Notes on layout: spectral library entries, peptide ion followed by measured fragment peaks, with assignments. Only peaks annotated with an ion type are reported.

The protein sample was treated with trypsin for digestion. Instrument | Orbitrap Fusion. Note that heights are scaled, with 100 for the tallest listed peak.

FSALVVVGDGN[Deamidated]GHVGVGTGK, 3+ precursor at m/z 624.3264
157.133:8 <AL-CO internal>
171.149:22 <VV-CO internal>
185.128:9 <AL internal>
199.144:17 <VV internal>
207.113:100 <a(2)>
213.159:7 <LV internal>
217.097:24 <b(2)-H2O>
235.107:69 <b(2)>
272.161:10 <SAL internal>
284.196:9 <ALV internal>
288.134:43 <b(3)-H2O>
306.145:18 <b(3)>
362.204:18 <y(4)>
371.229:8 <SALV internal>
383.266:7 <ALVV internal>
391.234:18 <a(4)>
406.224:9 <y(9)^2+>
419.229:17 <b(4)>
492.250:19 <y(11)^2+>
518.294:37 <b(5)>
549.763:10 <y(12)^2+>
569.270:10 <y(13)-H2O^2+>
578.273:59 <y(13)^2+>
617.363:17 <b(6)>
618.804:14 <b(13)-H2O^2+>
627.807:66 <b(13)^2+>
677.342:51 <b(14)^2+>
726.874:27 <y(16)^2+>
754.419:7 <y(8)>
783.416:8 <y(17)^2+>
811.442:15 <y(9)>
818.934:8 <y(18)^2+>
926.467:9 <y(10)>
983.489:20 <y(11)>
1155.536:48 <y(13)>
Confidence in the match: almost certain, 99%

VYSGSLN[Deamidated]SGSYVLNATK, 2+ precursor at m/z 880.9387
147.112:7 <y(1)>
201.124:12 <SL internal>
229.117:6 <LN[Deamidated] internal>
232.091:9 <SGS internal>
235.144:33 <a(2)>
248.159:6 <y(2)>
263.139:19 <b(2)>
319.197:6 <y(3)>
350.172:8 <b(3)>
407.190:5 <b(4)>
433.241:21 <y(4)>
494.226:7 <b(5)>
546.326:21 <y(5)>
589.298:6 <b(6)-H2O>
607.300:5 <b(6)>
645.392:14 <y(6)>
808.453:13 <y(7)>
872.432:11 <prec-NH3^2+>
952.504:33 <y(9)>
1039.539:18 <y(10)>
1154.569:100 <y(11)>
1267.642:25 <y(12)>
1354.698:9 <y(13)>
1411.697:15 <y(14)>
1498.730:18 <y(15)>
Confidence in the match: almost certain, 99%